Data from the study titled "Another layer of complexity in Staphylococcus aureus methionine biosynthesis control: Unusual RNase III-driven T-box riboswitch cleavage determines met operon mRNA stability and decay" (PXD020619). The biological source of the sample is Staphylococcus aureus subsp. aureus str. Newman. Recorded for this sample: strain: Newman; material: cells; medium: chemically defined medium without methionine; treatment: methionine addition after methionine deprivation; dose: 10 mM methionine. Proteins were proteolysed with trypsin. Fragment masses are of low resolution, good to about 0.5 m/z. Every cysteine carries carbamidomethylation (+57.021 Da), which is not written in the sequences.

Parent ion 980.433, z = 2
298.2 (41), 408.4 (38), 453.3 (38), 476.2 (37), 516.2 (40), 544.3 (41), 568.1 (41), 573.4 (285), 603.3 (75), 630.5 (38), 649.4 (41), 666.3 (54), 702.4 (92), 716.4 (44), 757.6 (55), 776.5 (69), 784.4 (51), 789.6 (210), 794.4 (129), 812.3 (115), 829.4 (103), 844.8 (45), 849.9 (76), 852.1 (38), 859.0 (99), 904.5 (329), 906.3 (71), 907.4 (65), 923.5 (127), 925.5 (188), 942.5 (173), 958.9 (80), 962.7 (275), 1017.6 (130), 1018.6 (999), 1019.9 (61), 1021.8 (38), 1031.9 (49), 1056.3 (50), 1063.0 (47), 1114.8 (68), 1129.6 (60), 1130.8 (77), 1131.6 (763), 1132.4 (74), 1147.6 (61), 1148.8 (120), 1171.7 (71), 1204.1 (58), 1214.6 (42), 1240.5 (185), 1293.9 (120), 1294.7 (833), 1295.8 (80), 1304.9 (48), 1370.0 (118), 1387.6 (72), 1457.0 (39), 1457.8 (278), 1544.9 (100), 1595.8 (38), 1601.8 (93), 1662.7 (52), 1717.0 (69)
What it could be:
1. NEDGSYYLNDSEFQLR[Label:13C(6)15N(4)] 0.99
Modifications: a heavy SILAC label on R16
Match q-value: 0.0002
Annotated peaks:
  298.2 y_2+
  408.4 y_3-H2O+
  573.4 y_4+
  649.4 b_6-NH3+
  666.3 b_6+
  702.4 y_5+
  789.6 y_6+
  812.3 b_7-NH3+
  829.4 b_7+
  849.9 y_14-H2O++
  859.0 y_14++
  904.5 y_7+
  923.5 y_15++
  925.5 b_8-NH3+
  942.5 b_8+
  1018.6 y_8+
  1131.6 y_9+
  1240.5 b_11-H2O+
  1294.7 y_10+
  1295.8 y_10+ isotope
  1387.6 b_12+
  1457.8 y_11+
  1544.9 y_12+
  1601.8 y_13+
  1662.7 b_14+
  1717.0 y_14+